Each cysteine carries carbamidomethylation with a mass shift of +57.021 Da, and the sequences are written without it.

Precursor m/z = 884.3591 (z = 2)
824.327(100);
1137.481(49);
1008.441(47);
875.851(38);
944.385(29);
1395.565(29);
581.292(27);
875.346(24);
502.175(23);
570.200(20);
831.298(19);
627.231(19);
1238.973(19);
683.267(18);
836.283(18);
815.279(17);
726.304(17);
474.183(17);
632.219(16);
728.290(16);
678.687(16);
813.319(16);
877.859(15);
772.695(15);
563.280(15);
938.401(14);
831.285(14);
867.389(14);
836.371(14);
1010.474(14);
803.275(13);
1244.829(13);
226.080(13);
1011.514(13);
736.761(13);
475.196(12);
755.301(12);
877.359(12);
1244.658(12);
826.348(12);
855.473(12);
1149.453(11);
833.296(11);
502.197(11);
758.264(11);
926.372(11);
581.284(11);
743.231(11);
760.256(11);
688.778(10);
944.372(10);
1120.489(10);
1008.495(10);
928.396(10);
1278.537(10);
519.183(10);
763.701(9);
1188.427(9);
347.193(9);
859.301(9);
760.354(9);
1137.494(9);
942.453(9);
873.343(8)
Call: NEEEEEAIY(ph)FSAEK
How sure: 99%
Chemical formula: C73H107N16O33P
Calculated mass: 1766.6924 Da
Precursor error: +6.4 ppm
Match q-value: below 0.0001
Source protein: Stromal interaction molecule 2 (STIM2, Q9P246)
Taxon: Homo sapiens
Precursor neutral mass: 1766.704 Da
Order not fixed by the main ion series: N1-E3, F10-S11, A12-K14
Marked peaks: y6 824.327, y9 1137.481, y8 1008.441, p-NH3++ 875.851, b8 944.385, y11 1395.565, y5 581.292, p-H2O++ 875.346, b4 502.175, b7 831.298, a4 474.183, y5-H2O 563.280, b2-H2O 226.080, b8-H2O 926.372, b6-NH3 743.231, b6 760.256, y3 347.193

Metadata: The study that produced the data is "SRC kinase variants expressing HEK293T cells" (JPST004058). Organism: Homo sapiens. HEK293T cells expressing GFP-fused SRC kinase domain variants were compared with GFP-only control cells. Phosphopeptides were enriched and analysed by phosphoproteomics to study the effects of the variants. Conditions of this sample: strain: HEK293T; material: cell lysate; extract: TiO2 phosphopeptide enrichment. The digesting enzyme was trypsin.